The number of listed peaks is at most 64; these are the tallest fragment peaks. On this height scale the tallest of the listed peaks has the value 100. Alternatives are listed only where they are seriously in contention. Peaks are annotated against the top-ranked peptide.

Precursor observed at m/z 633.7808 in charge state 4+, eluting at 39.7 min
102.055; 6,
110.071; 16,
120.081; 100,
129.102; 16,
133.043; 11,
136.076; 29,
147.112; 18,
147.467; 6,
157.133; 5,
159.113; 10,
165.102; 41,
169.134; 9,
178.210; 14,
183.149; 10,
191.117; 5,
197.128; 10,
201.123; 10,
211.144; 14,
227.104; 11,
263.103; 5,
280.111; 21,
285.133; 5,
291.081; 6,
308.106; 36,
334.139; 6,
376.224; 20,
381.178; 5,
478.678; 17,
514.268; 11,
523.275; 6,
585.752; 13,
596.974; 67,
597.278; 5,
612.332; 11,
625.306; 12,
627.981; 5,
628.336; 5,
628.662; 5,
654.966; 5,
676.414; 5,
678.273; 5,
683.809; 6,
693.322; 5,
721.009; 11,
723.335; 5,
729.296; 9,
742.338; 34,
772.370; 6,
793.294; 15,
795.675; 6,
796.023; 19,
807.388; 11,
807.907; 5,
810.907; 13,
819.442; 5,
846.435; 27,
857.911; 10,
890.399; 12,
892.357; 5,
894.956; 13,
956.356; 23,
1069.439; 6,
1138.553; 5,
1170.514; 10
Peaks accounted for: 147.112 -> y1; 381.178 -> y3; 678.273 -> y5; 793.294 -> y6; 956.356 -> y7; 478.678 -> y7^2; 1069.439 -> y8; 1170.514 -> y9; 585.752 -> y9^2; 683.809 -> y11^2; 654.966 -> y17^3; 693.322 -> y18^3; 742.338 -> y19^3; 795.675 -> y20^3; 308.106 -> b2; 129.102 -> y1-18; 729.296 -> y6-64; 892.357 -> y7-64; 723.335 -> b13-18^2; 280.111 -> a2; 169.134 -> int PV-28; 197.128 -> int PV; 201.123 -> int IS; 263.103 -> int FD; 334.139 -> int FDA; 110.071 -> H immonium; 120.081 -> F immonium; 133.043 -> C(cam) immonium; 136.076 -> Y immonium
Top candidate: FC(cam)FDAISHTSPVTLYDC(cam)HSM(ox)K (99%)
Mods: carbamidomethylation on C2, carbamidomethylation on C17 and oxidation on M20
Formula: C110H162N28O35S3
Explained intensity: 52%
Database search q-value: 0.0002
Observed mass: 2531.094 Da
Order not shown by the fragments: A5-S10, P11-V12, C17-H18, S19-M20

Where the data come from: Sample details: run type: standard; material: synthetic tryptic peptide pool. Peptides were fragmented with HCD and the spectra were recorded on Orbitrap Fusion ETD. Source: synthetic peptides.